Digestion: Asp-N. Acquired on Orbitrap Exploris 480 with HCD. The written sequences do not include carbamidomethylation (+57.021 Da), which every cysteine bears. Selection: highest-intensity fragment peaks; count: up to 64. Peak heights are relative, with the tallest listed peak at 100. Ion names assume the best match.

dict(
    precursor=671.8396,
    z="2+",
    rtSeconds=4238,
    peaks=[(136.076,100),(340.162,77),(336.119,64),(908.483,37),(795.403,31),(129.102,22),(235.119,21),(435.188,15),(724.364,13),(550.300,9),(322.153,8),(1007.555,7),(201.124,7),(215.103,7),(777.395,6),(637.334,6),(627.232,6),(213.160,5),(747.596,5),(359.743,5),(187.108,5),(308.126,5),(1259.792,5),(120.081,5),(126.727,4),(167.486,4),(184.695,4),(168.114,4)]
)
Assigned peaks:
340.16  y3
550.30  y5
637.33  y6
724.36  y7
795.40  y8
908.48  y9
1007.56  y10
336.12  b3
435.19  b4
322.15  y3-18
777.40  y8-18
308.13  a3
213.16  int. VL
235.12  int. PH
136.08  immonium Y
Assignment: DGYVLASSPIPHS
Probability correct: 0.90
Molecular formula: C60H91N15O20 | Intensity explained: 83% | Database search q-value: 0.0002 | Observed mass: 1341.665 Da | Order taken from the database: D1-Y3, P9-I10, P11-S13